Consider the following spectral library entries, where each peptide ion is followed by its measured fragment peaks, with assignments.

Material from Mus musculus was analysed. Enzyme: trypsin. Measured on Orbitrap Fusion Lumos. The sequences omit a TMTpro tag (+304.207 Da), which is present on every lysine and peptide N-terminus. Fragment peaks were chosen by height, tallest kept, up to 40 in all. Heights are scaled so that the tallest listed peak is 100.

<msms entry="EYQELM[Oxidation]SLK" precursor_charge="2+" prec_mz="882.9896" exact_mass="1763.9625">
<mz>176.159 230.170 305.214 388.288 406.262 434.257 451.320 564.404 569.325 597.321 651.436 659.406 697.384 725.380 734.473 798.472 826.426 847.557 854.421 911.556 939.511 967.505 976.598 1050.543 1104.658 1114.541 1119.565 1137.575 1232.649 1250.664 1267.720 1396.763 1471.808 1525.831 1542.844 1543.845 1606.841 1607.842 1630.894 1700.970</mz>
<intensity>6 44 19 7 13 61 56 24 13 25 35 7 9 34 31 8 17 20 67 6 14 45 13 23 7 7 8 13 8 6 11 7 9 12 37 88 9 22 9 100</intensity>
<annotation>"" "" "intact tag" "" "a1" "b1" "y1" "y2" "a2" "b2" "y3" "" "a3" "b3" "y4-CH4SO" "y4" "a4" "y5-CH4SO" "b4" "y5" "a5" "b5" "y6-CH4SO" "b6-CH4SO" "y7-CH4SO" "b6" "" "b7-CH4SO" "" "b8-CH4SO" "y8-CH4SO" "" "" "" "" "" "" "" "" ""</annotation>
</msms>
Estimated confidence: almost certain